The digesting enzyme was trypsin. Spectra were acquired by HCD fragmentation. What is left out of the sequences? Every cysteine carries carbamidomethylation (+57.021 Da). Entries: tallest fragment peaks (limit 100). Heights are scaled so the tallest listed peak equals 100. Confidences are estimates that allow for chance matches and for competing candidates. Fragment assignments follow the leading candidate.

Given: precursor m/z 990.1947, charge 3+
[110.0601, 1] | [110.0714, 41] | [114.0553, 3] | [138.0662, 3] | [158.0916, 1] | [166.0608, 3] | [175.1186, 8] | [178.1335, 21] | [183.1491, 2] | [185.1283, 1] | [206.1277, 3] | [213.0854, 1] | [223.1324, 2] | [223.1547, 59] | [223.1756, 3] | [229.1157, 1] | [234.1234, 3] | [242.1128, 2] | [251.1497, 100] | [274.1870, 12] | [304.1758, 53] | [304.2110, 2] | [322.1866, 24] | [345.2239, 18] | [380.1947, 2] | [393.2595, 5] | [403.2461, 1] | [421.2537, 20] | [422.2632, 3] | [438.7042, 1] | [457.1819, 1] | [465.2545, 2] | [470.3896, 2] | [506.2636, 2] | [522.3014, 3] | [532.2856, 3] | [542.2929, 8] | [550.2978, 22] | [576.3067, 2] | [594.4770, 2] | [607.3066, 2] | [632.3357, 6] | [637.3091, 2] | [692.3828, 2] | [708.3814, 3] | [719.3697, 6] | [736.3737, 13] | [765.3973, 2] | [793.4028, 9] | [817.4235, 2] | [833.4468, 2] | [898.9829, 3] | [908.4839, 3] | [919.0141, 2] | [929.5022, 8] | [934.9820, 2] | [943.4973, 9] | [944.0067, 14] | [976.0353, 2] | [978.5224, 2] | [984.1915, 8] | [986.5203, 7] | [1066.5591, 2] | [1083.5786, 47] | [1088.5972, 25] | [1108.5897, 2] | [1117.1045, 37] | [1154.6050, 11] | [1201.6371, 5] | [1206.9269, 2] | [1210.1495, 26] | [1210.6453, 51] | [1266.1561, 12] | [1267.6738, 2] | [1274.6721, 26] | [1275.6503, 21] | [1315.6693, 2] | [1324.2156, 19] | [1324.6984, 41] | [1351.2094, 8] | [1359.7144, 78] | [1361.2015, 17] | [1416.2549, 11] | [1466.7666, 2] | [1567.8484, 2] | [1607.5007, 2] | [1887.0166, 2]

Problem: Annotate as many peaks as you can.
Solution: y1 = 175.1186 | y3 = 345.2239 | y6 = 632.3357 | y7 = 719.3697 | y9 = 929.5022 | y9++ = 465.2545 | y10 = 986.5203 | y11 = 1083.5786 | y11++ = 542.2929 | y12 = 1154.6050 | y16 = 1567.8484 | y18++ = 919.0141 | y19++ = 976.0353 | y21++ = 1088.5972 | y22++ = 1117.1045 | y23++ = 1210.1495 | y24++ = 1274.6721 | y25++ = 1324.2156 | y26++ = 1359.7144 | y27++ = 1416.2549 | b2 = 251.1497 | b3 = 322.1866 | b4 = 421.2537 | b5 = 550.2978 | b6 = 736.3737 | b7 = 793.4028 | b17++ = 943.4973 | y1-NH3 = 158.0916 | y11-NH3 = 1066.5591 | y22-NH3++ = 1108.5897 | y23-NH3++ = 1201.6371 | y24-NH3++ = 1266.1561 | y25-NH3++ = 1315.6693 | y26-NH3++ = 1351.2094 | b3-H2O = 304.1758 | b4-H2O = 403.2461 | b5-H2O = 532.2856 | b16-H2O++ = 898.9829 | b17-NH3++ = 934.9820 | a2 = 223.1547 | a4 = 393.2595 | a5 = 522.3014 | a6 = 708.3814 | a7 = 765.3973 | p-H2O+++ = 984.1915 | int. LA = 185.1283 | int. VE = 229.1157 | imm(H) = 110.0714 | b17++ M+1 = 944.0067 | y23++ M+1 = 1210.6453

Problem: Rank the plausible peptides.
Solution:
1) HLAVEWGPQNIRVNSLAPGPISGTEGLR 0.99

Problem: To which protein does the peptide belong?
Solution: Peroxisomal 2,4-dienoyl-CoA reductase [(3E)-enoyl-CoA-producing] (DECR2, Q9NUI1), residues 191 to 218.